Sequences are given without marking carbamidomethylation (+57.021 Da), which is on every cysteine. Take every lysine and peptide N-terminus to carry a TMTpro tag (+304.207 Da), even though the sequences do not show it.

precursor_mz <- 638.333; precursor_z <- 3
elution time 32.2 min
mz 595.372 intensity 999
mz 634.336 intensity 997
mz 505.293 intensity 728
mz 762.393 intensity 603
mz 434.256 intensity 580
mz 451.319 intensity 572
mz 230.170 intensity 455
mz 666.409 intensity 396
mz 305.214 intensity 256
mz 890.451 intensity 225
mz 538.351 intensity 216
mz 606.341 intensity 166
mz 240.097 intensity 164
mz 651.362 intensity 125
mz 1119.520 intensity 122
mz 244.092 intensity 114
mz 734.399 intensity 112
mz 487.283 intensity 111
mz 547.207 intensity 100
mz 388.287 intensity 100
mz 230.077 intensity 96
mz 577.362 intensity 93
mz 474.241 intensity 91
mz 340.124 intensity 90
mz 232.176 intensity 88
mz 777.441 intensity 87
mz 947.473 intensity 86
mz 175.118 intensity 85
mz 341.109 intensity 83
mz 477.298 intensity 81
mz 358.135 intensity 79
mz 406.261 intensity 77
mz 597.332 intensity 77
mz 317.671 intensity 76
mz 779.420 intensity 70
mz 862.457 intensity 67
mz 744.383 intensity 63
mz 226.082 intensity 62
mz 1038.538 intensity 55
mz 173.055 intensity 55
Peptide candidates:
#1 EAEQQGGDQAGSK (99%)
Calculated monoisotopic mass: 1911.9783 Da; Explained intensity: 80%; Bonds covered: 11 of 12; Source protein: Solute carrier family 38 member 10 (Slc38a10, Q5I012); Order not fixed by the main ion series: G7-D8
Fragment assignments: 173.06 is internal GD, 230.08 is internal GGD, 244.09 is internal DQ, 305.21 is whole tag, 358.14 is internal QGGD, 406.26 is a1, 434.26 is b1, 451.32 is y1, 477.30 is a2, 487.28 is b2-H2O, 505.29 is b2, 538.35 is y2, 577.36 is y3-H2O, 595.37 is y3, 606.34 is a3, 634.34 is b3, 666.41 is y4, 734.40 is a4, 744.38 is b4-H2O, 762.39 is b4, 777.44 is y5-NH3, 862.46 is a5, 890.45 is b5, 947.47 is b6, 1119.52 is b8

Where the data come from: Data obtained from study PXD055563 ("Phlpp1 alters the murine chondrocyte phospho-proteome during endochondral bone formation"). The sample material stems from Mus musculus. Conditions of this sample: material: chondrocytes; extract: total protein (unenriched); fraction: 12. The proteins had been digested by trypsin. Data acquired on Orbitrap Fusion Lumos.